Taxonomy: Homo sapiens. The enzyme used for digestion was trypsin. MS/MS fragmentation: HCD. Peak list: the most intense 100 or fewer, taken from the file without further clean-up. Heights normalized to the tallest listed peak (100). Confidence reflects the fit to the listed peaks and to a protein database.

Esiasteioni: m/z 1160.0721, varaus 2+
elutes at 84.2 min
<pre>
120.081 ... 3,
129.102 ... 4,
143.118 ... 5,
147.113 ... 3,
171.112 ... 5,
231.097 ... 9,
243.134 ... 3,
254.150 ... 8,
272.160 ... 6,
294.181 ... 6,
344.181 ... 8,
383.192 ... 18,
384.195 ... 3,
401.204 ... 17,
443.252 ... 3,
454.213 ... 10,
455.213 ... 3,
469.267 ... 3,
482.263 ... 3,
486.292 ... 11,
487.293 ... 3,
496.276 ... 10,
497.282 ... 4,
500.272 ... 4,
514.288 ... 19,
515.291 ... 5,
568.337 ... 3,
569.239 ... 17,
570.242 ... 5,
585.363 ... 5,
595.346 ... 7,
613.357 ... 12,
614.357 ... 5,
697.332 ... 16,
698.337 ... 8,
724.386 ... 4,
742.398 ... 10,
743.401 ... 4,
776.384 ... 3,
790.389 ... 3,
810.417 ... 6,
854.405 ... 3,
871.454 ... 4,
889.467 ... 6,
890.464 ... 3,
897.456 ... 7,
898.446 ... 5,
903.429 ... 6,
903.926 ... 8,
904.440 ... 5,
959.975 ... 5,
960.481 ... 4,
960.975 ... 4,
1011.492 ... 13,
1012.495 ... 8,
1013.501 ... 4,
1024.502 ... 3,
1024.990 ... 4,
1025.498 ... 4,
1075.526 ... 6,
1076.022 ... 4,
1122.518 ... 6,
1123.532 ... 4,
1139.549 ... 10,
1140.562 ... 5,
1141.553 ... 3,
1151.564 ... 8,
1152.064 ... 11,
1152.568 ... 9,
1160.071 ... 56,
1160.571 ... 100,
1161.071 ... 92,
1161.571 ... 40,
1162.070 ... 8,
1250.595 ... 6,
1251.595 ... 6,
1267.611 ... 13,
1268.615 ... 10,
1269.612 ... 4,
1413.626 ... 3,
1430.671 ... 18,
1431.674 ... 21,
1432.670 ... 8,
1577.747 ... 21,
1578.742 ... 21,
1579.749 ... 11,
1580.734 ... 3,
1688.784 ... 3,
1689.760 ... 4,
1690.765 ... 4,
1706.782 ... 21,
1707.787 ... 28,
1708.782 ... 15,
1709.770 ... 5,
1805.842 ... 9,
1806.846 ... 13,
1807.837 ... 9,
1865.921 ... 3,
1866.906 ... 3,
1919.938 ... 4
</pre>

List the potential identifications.
GLTELVEFYQQNSLKDC[Carbamidomethyl]FK, firm, 99%

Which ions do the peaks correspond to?
immonium F 120.081, y1-18 129.102, a2 143.118, y1 147.113, b2 171.112, internal TE 231.097, internal EL 243.134, b3-18 254.150, b3 272.160, y2 294.181, internal LTE 344.181, b4-18 383.192, b4-18 M+1 384.195, b4 401.204, internal TELV 443.252, y3 454.213, y3 M+1 455.213, a5 486.292, a5 M+1 487.293, b5-18 496.276, b5-18 M+1 497.282, b5 514.288, b5 M+1 515.291, y4 569.239, y4 M+1 570.242, a6 585.363, b6-18 595.346, b6 613.357, b6 M+1 614.357, y5 697.332, y5 M+1 698.337, b7-18 724.386, b7 742.398, b7 M+1 743.401, y6 810.417, b8-18 871.454, b8 889.467, b8 M+1 890.464, y7 897.456, y14^2+ 903.429, y14^2+ M+1 903.926, y15^2+ 959.975, y15^2+ M+1 960.481, y15^2+ M+2 960.975, y8 1011.492, y8 M+1 1012.495, y8 M+2 1013.501, y16^2+ 1024.502, y9-17 1122.518, y9 1139.549, y9 M+1 1140.562, precursor-17^2+ 1151.564, precursor-17^2+ M+1 1152.064, precursor-17^2+ M+2 1152.568, precursor^2+ 1160.071, precursor^2+ M+1 1160.571, precursor^2+ M+2 1161.071, precursor^2+ M+3 1161.571, y10-17 1250.595, y10-17 M+1 1251.595, y10 1267.611, y10 M+1 1268.615, y10 M+2 1269.612, y11 1430.671, y11 M+1 1431.674, y11 M+2 1432.670, y12 1577.747, y12 M+1 1578.742, y12 M+2 1579.749, y13-18 1688.784, y13-17 1689.760, y13-17 M+1 1690.765, y13 1706.782, y13 M+1 1707.787, y13 M+2 1708.782, y14 1805.842, y14 M+1 1806.846, y14 M+2 1807.837, b16 1865.921